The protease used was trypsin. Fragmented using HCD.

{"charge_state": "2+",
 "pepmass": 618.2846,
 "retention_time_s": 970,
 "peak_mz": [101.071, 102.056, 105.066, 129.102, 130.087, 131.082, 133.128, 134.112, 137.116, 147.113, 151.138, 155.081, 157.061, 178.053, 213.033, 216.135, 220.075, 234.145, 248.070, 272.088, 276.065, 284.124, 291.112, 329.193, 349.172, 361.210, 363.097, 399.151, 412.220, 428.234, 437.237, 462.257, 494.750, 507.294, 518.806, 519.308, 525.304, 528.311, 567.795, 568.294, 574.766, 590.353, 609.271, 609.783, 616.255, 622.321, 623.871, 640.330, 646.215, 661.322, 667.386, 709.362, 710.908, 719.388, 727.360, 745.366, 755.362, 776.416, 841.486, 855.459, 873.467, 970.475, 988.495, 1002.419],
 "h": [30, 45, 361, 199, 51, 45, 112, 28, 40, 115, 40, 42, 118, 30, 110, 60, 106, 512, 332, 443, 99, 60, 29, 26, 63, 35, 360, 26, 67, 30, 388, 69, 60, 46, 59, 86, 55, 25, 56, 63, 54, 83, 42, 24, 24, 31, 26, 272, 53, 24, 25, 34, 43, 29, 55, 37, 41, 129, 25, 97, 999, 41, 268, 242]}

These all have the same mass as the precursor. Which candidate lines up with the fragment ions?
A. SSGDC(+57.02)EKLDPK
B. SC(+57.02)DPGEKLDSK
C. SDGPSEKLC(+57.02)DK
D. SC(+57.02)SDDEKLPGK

B, which is SC(+57.02)DPGEKLDSK.

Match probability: 99%
Fragment assignments:
873.467  y8
234.145  y2
437.237  y8++
363.097  b3
248.070  b2
640.330  internal-PGEKLD
988.495  y9
1002.419  b9
129.102  y1-H2O
776.416  y7
147.113  y1
220.075  a2
276.065  internal-C(+57.02)D
855.459  y8-H2O
590.353  y5
462.257  y4
412.220  internal-PGEK
349.172  y3
216.135  y2-H2O
284.124  internal-PGE
494.750  y9++
525.304  internal-PGEKL
574.766  y10++
646.215  b6
130.087  y1-NH3
102.056  imm E
155.081  internal-PG
970.475  y9-H2O
428.234  y8-H2O++
719.388  y6
399.151  internal-DPGE